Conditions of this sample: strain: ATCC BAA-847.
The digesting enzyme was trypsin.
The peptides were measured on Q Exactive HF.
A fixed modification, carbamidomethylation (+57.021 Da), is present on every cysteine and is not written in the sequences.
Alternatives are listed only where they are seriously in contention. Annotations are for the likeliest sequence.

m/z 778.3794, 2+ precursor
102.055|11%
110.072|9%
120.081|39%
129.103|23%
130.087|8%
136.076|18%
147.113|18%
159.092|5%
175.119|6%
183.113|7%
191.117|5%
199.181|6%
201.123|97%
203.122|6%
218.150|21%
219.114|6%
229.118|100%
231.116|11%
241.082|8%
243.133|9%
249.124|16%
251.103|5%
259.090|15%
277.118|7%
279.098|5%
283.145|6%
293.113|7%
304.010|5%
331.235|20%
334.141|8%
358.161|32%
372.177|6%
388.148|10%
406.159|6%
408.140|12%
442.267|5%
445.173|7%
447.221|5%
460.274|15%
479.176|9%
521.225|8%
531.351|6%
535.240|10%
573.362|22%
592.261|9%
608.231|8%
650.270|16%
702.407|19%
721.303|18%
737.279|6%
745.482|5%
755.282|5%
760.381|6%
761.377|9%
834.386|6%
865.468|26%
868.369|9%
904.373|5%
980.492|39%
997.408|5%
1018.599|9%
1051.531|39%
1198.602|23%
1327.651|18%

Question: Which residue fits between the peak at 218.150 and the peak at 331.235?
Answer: The residue mass of leucine or isoleucine (L/I) is 113.084, which matches the gap of 113.085.

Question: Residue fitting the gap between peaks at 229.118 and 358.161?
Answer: Here the gap is 129.043, a match for glutamate (E) with its residue mass of 129.043.

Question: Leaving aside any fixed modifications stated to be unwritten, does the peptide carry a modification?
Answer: Negative.

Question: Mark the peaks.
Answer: immonium E = 102.055; immonium F = 120.081; y(1)-H2O = 129.103; y(1)-NH3 = 130.087; immonium Y = 136.076; y(1) = 147.113; internal-FA-CO = 191.117; a(2) = 201.123; y(2) = 218.150; internal-FA = 219.114; b(2) = 229.118; internal-EE-H2O = 241.082; internal-EL = 243.133; internal-EF-CO = 249.124; internal-DY-CO = 251.103; internal-EE = 259.090; internal-EF = 277.118; internal-DY = 279.098; internal-YE = 293.113; y(3) = 331.235; internal-FAD = 334.141; b(3) = 358.161; internal-ELE = 372.177; internal-EEF-H2O = 388.148; internal-EEF = 406.159; internal-DYE = 408.140; y(4)-H2O = 442.267; y(4) = 460.274; internal-ADYE = 479.176; internal-DYEL = 521.225; internal-YELE = 535.240; y(5) = 573.362; y(6) = 702.407; y(7) = 865.468; y(8) = 980.492; y(9) = 1051.531; y(10) = 1198.602; y(11) = 1327.651

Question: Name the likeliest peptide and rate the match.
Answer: VEEFADYELEIAK
Confidence in the match: 99%
Alternatives: n/a

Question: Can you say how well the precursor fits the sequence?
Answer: Calculated m/z: 778.3800; error: -0.7 ppm.